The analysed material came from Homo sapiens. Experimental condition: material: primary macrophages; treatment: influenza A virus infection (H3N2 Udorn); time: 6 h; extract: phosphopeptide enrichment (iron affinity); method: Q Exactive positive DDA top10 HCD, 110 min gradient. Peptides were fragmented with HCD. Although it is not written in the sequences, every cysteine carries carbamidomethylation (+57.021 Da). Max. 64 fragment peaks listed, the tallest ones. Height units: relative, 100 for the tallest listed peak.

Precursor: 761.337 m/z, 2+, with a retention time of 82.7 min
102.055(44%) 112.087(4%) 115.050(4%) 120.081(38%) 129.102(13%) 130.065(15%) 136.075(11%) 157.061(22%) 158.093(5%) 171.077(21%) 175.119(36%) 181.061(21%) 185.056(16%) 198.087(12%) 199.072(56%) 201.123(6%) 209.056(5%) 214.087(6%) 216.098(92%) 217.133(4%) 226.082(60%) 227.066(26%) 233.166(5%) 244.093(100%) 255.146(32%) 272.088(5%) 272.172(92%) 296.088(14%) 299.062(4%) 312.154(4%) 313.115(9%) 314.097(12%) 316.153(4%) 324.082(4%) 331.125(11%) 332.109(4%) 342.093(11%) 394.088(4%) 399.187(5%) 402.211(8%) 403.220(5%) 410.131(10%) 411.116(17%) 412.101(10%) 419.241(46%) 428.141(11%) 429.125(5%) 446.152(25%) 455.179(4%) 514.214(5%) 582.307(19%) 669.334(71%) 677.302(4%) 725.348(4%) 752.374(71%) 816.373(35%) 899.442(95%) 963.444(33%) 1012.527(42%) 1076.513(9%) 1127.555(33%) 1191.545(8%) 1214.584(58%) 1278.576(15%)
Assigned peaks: 175.119 is y1 | 272.172 is y2 | 419.241 is y3 | 582.307 is y4 | 669.334 is y5 | 816.373 is y6 | 963.444 is y7 | 1076.513 is y8 | 1191.545 is y9 | 1278.576 is y10 | 244.093 is b2 | 331.125 is b3 | 446.152 is b4 | 158.093 is y1-NH3 | 255.146 is y2-NH3 | 402.211 is y3-NH3 | 752.374 is y6-CH4SO | 899.442 is y7-CH4SO | 1012.527 is y8-CH4SO | 1127.555 is y9-CH4SO | 1214.584 is y10-CH4SO | 226.082 is b2-H2O | 227.066 is b2-NH3 | 313.115 is b3-H2O | 314.097 is b3-NH3 | 428.141 is b4-H2O | 429.125 is b4-NH3 | 216.098 is a2 | 316.153 is int. SDL | 332.109 is int. ESD | 102.055 is imm. E | 112.087 is imm. R-NH3 | 120.081 is imm. F | 136.075 is imm. Y
Peptide call: NESDLFM(ox)SYFPR (very strong)
Chemical formula: C68H96N16O22S; Theoretical neutral mass: 1520.6606 Da; Protein: Macrophage-capping protein (CAPG, P40121); Residues: 101-112; Precursor neutral mass: 1520.659 Da; Order not shown by the fragments: N1-E2